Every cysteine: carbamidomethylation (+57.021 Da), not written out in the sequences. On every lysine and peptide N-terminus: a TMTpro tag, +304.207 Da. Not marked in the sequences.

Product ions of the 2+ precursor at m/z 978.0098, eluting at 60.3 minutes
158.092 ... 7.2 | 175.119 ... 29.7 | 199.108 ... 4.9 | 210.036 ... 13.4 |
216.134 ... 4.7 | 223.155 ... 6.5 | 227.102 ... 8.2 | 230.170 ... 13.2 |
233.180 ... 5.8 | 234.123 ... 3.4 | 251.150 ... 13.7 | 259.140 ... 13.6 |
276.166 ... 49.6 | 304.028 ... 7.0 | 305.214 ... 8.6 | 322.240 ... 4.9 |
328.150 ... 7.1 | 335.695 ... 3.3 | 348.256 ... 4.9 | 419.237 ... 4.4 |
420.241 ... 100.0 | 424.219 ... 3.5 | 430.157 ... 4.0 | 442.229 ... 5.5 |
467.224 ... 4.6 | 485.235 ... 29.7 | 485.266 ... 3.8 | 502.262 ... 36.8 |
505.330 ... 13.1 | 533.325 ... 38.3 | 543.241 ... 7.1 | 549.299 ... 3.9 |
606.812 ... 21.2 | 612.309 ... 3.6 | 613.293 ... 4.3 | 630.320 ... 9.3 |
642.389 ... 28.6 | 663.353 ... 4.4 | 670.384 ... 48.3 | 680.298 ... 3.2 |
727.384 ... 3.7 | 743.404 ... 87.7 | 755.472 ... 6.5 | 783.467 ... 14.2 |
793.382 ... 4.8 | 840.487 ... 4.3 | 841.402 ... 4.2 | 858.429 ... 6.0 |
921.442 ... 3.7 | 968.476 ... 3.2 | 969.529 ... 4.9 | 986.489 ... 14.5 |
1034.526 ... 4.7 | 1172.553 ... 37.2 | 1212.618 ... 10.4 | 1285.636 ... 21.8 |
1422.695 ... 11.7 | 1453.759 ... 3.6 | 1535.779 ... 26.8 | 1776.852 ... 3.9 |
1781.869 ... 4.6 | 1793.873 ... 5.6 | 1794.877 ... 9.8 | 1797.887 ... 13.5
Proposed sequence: DLHLGEQDLQPETR
Certainty: 0.99
Calculated monoisotopic mass: 1954.0081 Da
Explained intensity: 84%
Bond coverage: 12 of 13
Precursor neutral mass: 1954.005 Da
Fragment matches:
- 158.092: y1-NH3
- 175.119: y1
- 199.108: internal-PE-CO
- 223.155: internal-LH-CO
- 227.102: internal-PE
- 251.150: internal-LH
- 259.140: y2-NH3
- 276.166: y2
- 305.214: intact tag
- 328.150: internal-PET
- 420.241: b1
- 430.157: internal-GEQD
- 485.235: y4-NH3
- 502.262: y4
- 505.330: a2
- 533.325: b2
- 549.299: b7²⁺
- 606.812: b8²⁺
- 612.309: y5-H2O
- 613.293: y5-NH3
- 630.320: y5
- 642.389: a3
- 663.353: b9²⁺
- 670.384: b3
- 727.384: b10²⁺
- 743.404: y6
- 755.472: a4
- 783.467: b4
- 840.487: b5
- 841.402: y7-NH3
- 858.429: y7
- 968.476: y8-H2O
- 969.529: b6
- 986.489: y8
- 1172.553: y10
- 1212.618: b8
- 1285.636: y11
- 1422.695: y12
- 1453.759: b10
- 1535.779: y13

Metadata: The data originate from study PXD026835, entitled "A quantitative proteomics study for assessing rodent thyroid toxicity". Organism: Rattus norvegicus. The sample: strain: Wistar (RjHan:WI), male; material: liver; fraction: 2. Protease: trypsin. Peptides were fragmented with HCD and the spectra were recorded on Q Exactive HF.